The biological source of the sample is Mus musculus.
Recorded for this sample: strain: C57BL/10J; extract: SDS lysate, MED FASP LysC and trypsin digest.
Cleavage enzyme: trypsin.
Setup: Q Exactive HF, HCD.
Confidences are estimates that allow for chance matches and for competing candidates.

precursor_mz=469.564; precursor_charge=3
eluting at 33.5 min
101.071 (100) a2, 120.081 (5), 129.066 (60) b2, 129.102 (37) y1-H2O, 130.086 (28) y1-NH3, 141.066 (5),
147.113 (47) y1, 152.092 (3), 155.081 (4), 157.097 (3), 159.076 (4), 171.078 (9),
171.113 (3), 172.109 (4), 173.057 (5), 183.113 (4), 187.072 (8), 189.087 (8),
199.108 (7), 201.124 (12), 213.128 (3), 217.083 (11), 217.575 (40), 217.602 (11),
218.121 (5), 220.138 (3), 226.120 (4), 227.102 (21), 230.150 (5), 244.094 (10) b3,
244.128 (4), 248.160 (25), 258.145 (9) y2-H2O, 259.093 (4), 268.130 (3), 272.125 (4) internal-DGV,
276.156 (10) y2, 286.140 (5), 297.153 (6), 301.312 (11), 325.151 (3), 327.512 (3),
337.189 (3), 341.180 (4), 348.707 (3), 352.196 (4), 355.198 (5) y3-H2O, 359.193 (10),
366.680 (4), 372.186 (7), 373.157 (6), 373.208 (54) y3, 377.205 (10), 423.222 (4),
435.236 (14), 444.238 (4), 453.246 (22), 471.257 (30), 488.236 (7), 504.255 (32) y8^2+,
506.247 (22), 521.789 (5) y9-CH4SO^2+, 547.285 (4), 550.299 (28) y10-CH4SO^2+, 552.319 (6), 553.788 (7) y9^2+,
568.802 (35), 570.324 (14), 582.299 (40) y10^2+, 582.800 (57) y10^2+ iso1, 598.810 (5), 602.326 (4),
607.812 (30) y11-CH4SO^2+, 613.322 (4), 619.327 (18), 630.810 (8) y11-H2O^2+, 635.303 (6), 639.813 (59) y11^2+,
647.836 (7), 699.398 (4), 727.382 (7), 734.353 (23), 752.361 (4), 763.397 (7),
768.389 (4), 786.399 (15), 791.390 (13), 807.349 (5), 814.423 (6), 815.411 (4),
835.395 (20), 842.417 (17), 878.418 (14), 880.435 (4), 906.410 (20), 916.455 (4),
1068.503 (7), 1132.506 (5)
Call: GADGVM(ox)RTMVPEK
Estimated probability: 55%
Alternatives: GADGVMRTM(ox)VPEK, 40%
Probably co-isolated: KGPSTVTDLEETK/3 at m/z 468.91, with 248.160 -> y2; 377.205 -> y3; 471.257 -> b5; 506.247 -> y4; 570.324 -> b6; 619.327 -> y5; 734.353 -> y6; 786.399 -> b8